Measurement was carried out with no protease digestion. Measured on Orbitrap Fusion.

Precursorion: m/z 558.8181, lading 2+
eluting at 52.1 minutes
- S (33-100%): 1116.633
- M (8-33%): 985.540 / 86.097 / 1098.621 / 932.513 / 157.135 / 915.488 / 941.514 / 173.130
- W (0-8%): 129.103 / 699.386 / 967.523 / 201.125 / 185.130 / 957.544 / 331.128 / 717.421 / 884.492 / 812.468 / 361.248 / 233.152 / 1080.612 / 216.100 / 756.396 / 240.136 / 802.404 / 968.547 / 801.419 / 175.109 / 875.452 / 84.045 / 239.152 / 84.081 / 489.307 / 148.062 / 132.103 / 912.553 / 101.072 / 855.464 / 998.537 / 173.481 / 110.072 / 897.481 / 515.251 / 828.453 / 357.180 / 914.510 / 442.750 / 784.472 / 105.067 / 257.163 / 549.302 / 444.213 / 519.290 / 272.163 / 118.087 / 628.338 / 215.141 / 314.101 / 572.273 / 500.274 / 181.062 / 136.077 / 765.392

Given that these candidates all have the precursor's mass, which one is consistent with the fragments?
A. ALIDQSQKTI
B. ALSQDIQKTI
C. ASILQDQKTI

ALSQDIQKTI, option B. How many b and y ions match? 11 for A, 14 for B and 10 for C.

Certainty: firm, 99%
Ion assignments: Imm-Q-NH3 (84.05), Imm-K-NH3 (84.08), Imm-L/I (86.10), Imm-Q (101.07), y1 (132.10), a2 (157.14), b2 (185.13), y2-H2O (215.14), y2 (233.15), b3 (272.16), int SQD (331.13), int QDI (357.18), y3 (361.25), b8^2 (442.75), int LSQD (444.21), y4 (489.31), b5 (515.25), b6 (628.34), y6 (717.42), b7 (756.40), y7-NH3 (828.45), b8 (884.49), y8-H2O (914.51), y8-NH3 (915.49), y8 (932.51), a9 (957.54), b9-H2O (967.52), b9 (985.54), prec (1116.63)